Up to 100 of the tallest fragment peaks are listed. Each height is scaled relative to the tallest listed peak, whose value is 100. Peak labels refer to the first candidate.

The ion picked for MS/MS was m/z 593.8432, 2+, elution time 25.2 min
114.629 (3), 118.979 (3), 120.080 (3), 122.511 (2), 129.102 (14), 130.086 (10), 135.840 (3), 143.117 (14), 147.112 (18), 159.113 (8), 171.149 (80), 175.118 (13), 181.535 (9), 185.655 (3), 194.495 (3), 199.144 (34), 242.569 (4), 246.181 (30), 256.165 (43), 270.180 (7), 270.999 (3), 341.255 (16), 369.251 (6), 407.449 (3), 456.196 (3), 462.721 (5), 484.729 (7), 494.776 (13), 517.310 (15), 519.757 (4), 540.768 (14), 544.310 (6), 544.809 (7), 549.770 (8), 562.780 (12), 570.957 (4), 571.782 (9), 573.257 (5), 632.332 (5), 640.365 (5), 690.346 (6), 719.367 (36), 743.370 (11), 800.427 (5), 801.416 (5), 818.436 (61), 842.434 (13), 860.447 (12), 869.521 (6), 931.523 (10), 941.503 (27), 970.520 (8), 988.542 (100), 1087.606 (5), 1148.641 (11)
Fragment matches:
147.112 y(1) +K
246.181 y(2) +V
517.310 y(4) +RD
632.332 y(5) +D
719.367 y(6) +S
818.436 y(7) +V
931.523 y(8) +I
988.542 y(9) +G
494.776 y(9)++
1087.606 y(10) +V
544.310 y(10)++
199.144 b(2) +VV
256.165 b(3) +G
369.251 b(4) +I
941.503 b(9)
129.102 y(1)-H2O
130.086 y(1)-NH3
800.427 y(7)-H2O
801.416 y(7)-NH3
970.520 y(9)-H2O
171.149 a(2)
341.255 a(4)
270.180 internal-VGI
544.809 y(10)++ M+1
Match: VVGIVSDRDVK, probability 0.99
PTMs: none | Molecular formula: C51H91N15O17 | Calculated monoisotopic mass: 1185.6717 Da | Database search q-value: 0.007 | Measured neutral mass: 1185.672 Da | Residues whose order the peaks leave open: R8-D9

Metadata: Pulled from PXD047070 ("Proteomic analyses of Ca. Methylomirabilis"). Species of origin: Methylomirabilis (SeqCode). Biomass ground in liquid nitrogen, lysed with protease inhibitors, sonicated; proteins reduced, alkylated, trypsin digested, C18 desalted; nanoLC C18 80 min gradient, Orbitrap data-dependent acquisition, m/z 350-1200. Sample details: treatment: methane-dependent complete denitrification; method: LC-MS/MS data-dependent acquisition. Enzyme: trypsin. Fragmentation | HCD.